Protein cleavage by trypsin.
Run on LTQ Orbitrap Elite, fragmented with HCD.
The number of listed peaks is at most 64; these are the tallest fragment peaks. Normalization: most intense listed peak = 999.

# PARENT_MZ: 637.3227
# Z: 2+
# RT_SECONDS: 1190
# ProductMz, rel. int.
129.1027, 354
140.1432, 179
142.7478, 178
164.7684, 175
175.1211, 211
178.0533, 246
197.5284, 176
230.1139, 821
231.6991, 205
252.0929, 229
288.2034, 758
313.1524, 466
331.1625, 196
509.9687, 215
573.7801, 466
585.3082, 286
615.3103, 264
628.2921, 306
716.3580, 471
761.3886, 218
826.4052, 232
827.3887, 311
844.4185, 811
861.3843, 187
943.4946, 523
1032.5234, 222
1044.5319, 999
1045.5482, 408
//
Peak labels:
175.12: y1
288.20: y2
615.31: y5
716.36: y6
844.42: y7
943.49: y8
1044.53: y9
230.11: b2
331.16: b3
826.41: y7-H2O
827.39: y7-NH3
313.15: b3-H2O
Match: TQTVQTPDDIR
Match confidence: 99%
Modifications: none; Formula: C52H88N16O21; Bond coverage: 7 of 10; Order not fixed by the main ion series: T1-Q2, P7-D9